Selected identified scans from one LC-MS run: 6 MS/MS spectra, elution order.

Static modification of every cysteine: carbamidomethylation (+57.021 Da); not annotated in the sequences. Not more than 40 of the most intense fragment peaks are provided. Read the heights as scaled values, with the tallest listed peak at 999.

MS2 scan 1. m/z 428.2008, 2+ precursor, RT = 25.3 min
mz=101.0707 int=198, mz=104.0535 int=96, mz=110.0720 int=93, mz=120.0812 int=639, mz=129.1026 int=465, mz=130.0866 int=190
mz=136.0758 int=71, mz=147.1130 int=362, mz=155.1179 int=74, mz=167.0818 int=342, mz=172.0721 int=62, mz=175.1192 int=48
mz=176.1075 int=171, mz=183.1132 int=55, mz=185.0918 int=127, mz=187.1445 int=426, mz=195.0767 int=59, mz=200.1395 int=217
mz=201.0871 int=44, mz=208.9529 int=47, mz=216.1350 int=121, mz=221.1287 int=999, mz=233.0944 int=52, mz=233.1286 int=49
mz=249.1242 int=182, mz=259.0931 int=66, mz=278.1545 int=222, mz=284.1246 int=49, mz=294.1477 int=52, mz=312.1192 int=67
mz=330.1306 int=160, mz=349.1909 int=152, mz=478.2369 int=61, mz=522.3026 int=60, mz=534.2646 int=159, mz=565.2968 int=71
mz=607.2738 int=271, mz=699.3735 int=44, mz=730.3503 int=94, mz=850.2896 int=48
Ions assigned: 221.1287 a2; 120.0812 immonium F; 129.1026 y1-H2O; 147.1130 y1; 607.2738 y5; 278.1545 y2; 130.0866 y1-NH3; 249.1242 b2; 330.1306 int. EEA; 349.1909 y3; 104.0535 immonium M; 312.1192 int. EEA-H2O; 259.0931 int. EE; 478.2369 y4; 201.0871 int. EA
Putative peptide: TFEEAMK
Confidence: very strong, 99%
Order not fixed by the main ion series: T1-F2

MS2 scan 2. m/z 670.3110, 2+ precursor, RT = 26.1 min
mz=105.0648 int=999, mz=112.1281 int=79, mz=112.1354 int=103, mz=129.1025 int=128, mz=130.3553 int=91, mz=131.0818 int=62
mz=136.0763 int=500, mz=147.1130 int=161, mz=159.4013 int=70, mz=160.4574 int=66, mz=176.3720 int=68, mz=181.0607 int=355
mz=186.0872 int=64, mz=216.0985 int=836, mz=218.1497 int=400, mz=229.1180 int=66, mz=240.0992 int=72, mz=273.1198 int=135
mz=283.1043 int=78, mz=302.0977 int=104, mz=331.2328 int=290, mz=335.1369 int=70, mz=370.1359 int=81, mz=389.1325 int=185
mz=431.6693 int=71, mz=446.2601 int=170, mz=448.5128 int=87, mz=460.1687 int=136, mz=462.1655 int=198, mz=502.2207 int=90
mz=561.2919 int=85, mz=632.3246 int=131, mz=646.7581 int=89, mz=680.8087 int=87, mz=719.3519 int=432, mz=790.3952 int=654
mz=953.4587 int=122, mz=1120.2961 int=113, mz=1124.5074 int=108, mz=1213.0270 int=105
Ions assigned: 216.0985 b2; 790.3952 y8; 136.0763 immonium Y; 719.3519 y7; 218.1497 y2; 331.2328 y3; 389.1325 int. SADD; 446.2601 y4; 147.1130 y1; 273.1198 b3; 632.3246 y6; 129.1025 y1-H2O; 953.4587 y9; 302.0977 int. ADD; 561.2919 y5; 370.1359 b4-NH3; 335.1369 int. GNY; 229.1180 int. DI; 186.0872 int. QG
Putative peptide: SQGNYASADDIAK
Confidence: very strong, 99%
Order not fixed by the main ion series: S1-Q2

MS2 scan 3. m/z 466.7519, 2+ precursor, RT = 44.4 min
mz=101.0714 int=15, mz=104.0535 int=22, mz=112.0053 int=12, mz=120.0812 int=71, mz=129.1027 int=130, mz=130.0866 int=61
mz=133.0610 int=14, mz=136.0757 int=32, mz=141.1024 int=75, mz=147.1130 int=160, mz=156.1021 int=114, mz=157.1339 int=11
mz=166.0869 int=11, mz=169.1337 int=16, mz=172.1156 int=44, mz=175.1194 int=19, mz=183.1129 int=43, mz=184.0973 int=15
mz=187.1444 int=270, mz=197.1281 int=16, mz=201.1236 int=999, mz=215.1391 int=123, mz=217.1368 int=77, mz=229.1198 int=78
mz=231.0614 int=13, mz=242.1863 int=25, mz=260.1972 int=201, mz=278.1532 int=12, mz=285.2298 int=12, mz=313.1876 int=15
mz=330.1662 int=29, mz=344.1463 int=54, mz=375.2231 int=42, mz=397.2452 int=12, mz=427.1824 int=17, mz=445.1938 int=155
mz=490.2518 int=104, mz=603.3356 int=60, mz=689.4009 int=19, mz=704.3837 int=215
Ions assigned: 201.1236 a2; 187.1444 int. IT-CO; 704.3837 y6; 260.1972 y2; 147.1130 y1; 445.1938 int. TIDD; 129.1027 y1-H2O; 215.1391 int. IT; 490.2518 y4; 229.1198 b2; 130.0866 y1-NH3; 603.3356 y5; 344.1463 int. IDD; 375.2231 y3; 330.1662 b3; 242.1863 y2-H2O; 197.1281 int. IT-H2O; 231.0614 int. DD
Putative peptide: DITIDDLK
Confidence: very strong, 98%
Order not fixed by the main ion series: D1-I2

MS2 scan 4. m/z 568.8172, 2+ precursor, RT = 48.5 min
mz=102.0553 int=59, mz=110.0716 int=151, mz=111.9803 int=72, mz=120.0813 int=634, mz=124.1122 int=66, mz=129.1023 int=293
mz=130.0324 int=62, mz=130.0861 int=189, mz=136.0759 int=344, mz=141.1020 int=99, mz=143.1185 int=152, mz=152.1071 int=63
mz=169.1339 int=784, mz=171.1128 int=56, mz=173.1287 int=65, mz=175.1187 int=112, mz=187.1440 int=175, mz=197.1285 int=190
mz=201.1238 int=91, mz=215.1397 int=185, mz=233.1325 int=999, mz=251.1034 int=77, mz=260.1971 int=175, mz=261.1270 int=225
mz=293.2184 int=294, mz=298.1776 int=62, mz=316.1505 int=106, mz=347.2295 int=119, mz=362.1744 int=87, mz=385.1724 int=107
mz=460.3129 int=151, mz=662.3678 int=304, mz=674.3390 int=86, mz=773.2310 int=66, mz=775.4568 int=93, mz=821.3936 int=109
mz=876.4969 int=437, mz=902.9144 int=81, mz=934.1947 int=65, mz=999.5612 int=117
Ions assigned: 233.1325 a2; 876.4969 y8; 662.3678 y6; 129.1023 y1-H2O; 261.1270 b2; 197.1285 b2-CH4SO; 130.0861 y1-NH3; 260.1971 y2; 460.3129 y4; 347.2295 y3; 316.1505 int. ISD; 775.4568 y7; 362.1744 b3; 298.1776 b3-CH4SO
Putative peptide: M[+15.9949]ITISDLSLK
Confidence: very strong, 99%
Order not fixed by the main ion series: M1-I2, S5-D6, L9-K10

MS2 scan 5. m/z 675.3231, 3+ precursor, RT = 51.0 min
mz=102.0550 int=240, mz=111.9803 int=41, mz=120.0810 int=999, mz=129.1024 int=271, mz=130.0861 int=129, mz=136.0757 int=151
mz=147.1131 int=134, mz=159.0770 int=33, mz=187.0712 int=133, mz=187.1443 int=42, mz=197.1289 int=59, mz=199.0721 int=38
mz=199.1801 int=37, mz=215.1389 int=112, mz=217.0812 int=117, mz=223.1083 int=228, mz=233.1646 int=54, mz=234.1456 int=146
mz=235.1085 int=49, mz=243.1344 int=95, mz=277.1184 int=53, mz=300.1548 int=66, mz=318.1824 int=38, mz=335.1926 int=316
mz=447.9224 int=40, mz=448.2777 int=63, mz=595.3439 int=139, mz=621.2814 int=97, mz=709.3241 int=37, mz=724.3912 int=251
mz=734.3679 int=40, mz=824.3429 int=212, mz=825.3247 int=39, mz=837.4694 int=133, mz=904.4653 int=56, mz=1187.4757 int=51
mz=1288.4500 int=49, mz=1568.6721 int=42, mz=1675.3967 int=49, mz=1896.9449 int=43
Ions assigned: 120.0810 immonium F; 335.1926 y3; 129.1024 y1-H2O; 724.3912 y6; 102.0550 immonium E; 824.3429 b8; 136.0757 immonium Y; 234.1456 y2; 595.3439 y5; 147.1131 y1; 837.4694 y7; 187.0712 int. GE; 130.0861 y1-NH3; 217.0812 int. SE; 215.1389 int. IT; 243.1344 int. EL; 448.2777 y4; 197.1289 int. IT-H2O; 277.1184 int. EF; 1187.4757 b11; 235.1085 int. FS; 187.1443 int. IT-CO; 199.0721 int. SE-H2O; 709.3241 b7; 159.0770 int. GE-CO
Putative peptide: KSYGSGEDFSELEFITSK
Confidence: very strong, 99%
Order not fixed by the main ion series: K1-E7, F9-E11

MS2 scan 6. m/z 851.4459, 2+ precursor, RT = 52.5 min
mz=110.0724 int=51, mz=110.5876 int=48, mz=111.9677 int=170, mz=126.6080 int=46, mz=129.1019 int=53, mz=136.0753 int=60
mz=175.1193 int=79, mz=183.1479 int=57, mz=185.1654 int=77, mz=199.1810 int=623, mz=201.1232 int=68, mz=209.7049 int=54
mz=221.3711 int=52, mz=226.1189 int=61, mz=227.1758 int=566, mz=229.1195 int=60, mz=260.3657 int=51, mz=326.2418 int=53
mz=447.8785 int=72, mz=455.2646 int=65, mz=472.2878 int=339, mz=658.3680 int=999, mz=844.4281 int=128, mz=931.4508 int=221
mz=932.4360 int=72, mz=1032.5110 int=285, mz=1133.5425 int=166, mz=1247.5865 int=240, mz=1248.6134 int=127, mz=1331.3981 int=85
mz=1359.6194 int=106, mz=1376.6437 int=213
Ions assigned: 658.3680 y5; 199.1810 a2; 227.1758 b2; 472.2878 y4; 1032.5110 y9; 1247.5865 y11; 931.4508 y8; 1376.6437 y12; 1133.5425 y10; 844.4281 y7; 1359.6194 y12-NH3; 175.1193 y1; 201.1232 int. LS; 455.2646 y4-NH3; 229.1195 int. VE; 326.2418 b3
Putative peptide: ILVENTTSADWPLSR
Confidence: very strong, 99%
Order not fixed by the main ion series: A9-D10, P12-S14

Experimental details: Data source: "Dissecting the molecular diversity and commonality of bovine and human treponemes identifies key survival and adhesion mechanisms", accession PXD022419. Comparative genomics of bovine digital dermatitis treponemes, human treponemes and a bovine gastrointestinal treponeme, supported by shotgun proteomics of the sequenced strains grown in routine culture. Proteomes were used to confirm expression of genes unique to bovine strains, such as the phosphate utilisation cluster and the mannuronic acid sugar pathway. The peptides result from digestion with trypsin. Source instrument: Q Exactive.